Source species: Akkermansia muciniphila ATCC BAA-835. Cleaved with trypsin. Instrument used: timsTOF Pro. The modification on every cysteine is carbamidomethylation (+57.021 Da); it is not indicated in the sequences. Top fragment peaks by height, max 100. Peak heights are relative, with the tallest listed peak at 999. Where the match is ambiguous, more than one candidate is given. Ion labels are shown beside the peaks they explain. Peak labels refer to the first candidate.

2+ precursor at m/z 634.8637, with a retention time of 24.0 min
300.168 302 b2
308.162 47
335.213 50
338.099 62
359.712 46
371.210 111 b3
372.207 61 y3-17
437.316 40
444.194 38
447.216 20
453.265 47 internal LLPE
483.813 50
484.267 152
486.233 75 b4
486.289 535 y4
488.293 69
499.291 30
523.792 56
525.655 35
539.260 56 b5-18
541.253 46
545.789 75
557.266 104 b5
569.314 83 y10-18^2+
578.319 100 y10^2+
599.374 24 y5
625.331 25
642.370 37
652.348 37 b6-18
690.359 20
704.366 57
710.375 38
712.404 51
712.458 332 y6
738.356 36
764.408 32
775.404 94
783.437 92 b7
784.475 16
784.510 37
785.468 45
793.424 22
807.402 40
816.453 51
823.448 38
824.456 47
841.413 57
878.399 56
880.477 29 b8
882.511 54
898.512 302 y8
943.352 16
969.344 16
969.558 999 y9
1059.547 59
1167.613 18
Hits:
1) LWADALLPEIK (confidence 0.99)
Modifications: none; Theoretical neutral mass: 1267.7176 Da; Precursor mass error: -3.8 ppm; Matched intensity: 65%; Cleavages seen: 8 of 10; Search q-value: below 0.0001; Organism: Akkermansia muciniphila; Precursor neutral mass: 1267.713 Da; Order not fixed by the main ion series: E9-K11